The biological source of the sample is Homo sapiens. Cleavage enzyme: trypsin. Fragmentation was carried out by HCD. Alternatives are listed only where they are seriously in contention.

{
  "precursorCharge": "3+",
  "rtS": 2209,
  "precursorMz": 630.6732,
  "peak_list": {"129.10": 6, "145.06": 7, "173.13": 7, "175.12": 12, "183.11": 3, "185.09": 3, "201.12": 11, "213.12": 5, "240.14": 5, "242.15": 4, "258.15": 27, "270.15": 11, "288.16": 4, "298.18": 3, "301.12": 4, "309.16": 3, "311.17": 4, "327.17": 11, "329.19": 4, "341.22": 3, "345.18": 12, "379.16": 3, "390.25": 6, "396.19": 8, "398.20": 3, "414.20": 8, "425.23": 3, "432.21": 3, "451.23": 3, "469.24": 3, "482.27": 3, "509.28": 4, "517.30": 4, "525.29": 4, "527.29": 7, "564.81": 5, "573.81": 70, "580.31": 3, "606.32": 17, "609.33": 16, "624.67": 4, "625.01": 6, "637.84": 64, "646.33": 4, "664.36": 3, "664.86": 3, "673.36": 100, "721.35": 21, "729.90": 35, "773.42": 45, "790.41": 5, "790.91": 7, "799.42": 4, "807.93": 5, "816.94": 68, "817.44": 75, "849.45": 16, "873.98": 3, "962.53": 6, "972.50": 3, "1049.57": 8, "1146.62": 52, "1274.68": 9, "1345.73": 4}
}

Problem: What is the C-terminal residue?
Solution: Arginine (R)

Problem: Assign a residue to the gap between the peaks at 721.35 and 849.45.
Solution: Peak-to-peak difference 128.10; matches lysine (K), residue mass 128.09.

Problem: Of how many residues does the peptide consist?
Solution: Length: 19 residues.

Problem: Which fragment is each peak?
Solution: y1 +R at 175.12; y3 +SK at 390.25; y5 +SE at 606.32; y6 +D at 721.35; y7 +K at 849.45; y7²⁺ at 425.23; y8 +L at 962.53; y9 +S at 1049.57; y9²⁺ at 525.29; y10 +P at 1146.62; y10²⁺ at 573.81; y11²⁺ +A at 609.33; y12 +G at 1274.68; y12²⁺ at 637.84; y14²⁺ +LA at 729.90; y15²⁺ +S at 773.42; y16²⁺ +S at 816.94; b2 +SG at 145.06; b3 +L at 258.15; b4 +S at 345.18; b5 +S at 432.21; b8 +LAG at 673.36; y10-H2O²⁺ at 564.81; y16-H2O²⁺ at 807.93; b3-H2O at 240.14; b4-H2O at 327.17; b5-H2O at 414.20; b6-H2O at 527.29; precursor-H2O³⁺ at 624.67; LS-CO internal at 173.13; LS-H2O internal at 183.11; PS internal at 185.09; LS internal at 201.12; LAG internal at 242.15; LSS-H2O internal at 270.15; LSS internal at 288.16; PSL internal at 298.18; SLAG internal at 329.19; precursor-H2O³⁺ 13C at 625.01; y16²⁺ 13C at 817.44

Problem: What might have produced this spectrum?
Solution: SGLSSLAGAPSLKDSESKR
Probability: 0.99

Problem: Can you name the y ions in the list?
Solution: y1, y3, y5, y6, y7, y8, y9, y10, y11, y12, y14, y15 and y16.

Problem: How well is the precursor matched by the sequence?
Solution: The m/z should be 630.6691 in theory, so the error is +6.5 ppm.

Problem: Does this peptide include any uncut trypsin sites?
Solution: 2 in total, after K13 and K18.